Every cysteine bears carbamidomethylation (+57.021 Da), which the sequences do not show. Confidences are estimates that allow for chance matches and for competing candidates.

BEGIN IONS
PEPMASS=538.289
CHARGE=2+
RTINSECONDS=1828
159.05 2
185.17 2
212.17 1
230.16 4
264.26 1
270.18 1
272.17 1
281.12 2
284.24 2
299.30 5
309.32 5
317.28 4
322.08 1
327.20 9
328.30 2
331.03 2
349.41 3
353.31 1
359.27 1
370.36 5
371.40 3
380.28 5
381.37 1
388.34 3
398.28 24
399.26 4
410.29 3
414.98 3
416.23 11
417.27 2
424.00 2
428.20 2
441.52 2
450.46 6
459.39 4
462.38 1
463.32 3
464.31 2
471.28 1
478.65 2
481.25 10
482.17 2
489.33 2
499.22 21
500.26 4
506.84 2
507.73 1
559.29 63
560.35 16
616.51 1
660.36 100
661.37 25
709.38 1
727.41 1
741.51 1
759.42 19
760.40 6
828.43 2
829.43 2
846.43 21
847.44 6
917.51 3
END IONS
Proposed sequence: TGASVTPISSR, confident, 99%
Calculated monoisotopic mass: 1074.5669 Da | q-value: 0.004 | Protein's organism: Pseudomonas putida | Residues whose order the peaks leave open: T1-G2, P7-R11
Peak labels: b2 = 159.05; b3 = 230.16; b4 = 317.28; y7^2 = 380.28; b5-H2O = 398.28; b5-H2O+i = 399.26; b5 = 416.23; b5+i = 417.27; y9^2 = 459.39; a6 = 489.33; b6-H2O = 499.22; y5 = 559.29; y5+i = 560.35; y6 = 660.36; y6+i = 661.37; y7 = 759.42; y7+i = 760.40; y8-H2O = 828.43; y8 = 846.43; y8+i = 847.44; y9 = 917.51

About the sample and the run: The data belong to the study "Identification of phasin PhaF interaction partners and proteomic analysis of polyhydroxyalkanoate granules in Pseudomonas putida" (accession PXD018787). The material is from Pseudomonas putida KT2440. Sample conditions: strain: KT2440; material: soluble cell lysate, Ni-Sepharose eluate; treatment: His6-PhaF bait pull-down; medium: M63 nitrogen-limited minimal medium with 15 mM sodium octanoate; time: 24 hours; extract: Ni-Sepharose affinity elution. The digesting enzyme was trypsin. The instrument in this experiment was LTQ Orbitrap Velos; ions were fragmented by CID. Fragments were measured at unit resolution, so match them within 0.5 m/z.